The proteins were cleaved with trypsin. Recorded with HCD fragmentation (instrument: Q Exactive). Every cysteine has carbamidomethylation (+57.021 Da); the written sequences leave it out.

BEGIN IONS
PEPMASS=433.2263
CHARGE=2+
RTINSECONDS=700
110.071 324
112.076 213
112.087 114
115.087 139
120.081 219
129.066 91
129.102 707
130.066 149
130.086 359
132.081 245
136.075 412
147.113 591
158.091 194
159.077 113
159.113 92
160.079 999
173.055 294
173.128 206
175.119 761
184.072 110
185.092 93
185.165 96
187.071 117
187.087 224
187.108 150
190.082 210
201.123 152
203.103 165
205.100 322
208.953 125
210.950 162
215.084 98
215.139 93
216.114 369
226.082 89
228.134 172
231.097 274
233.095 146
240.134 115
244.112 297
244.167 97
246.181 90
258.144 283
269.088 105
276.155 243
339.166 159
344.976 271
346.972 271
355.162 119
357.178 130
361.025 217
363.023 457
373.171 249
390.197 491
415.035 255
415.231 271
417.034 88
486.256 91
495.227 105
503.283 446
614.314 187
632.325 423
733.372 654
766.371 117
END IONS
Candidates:
* VSAINAM(diox)K	low
Measured neutral mass: 864.438 Da
Peak assignments: 147.113 y_1, 495.227 y_4, 766.371 y_7, 187.108 b_2, 258.144 b_3, 129.102 y_1-H2O, 130.086 y_1-NH3, 240.134 b_3-H2O, 159.113 a_2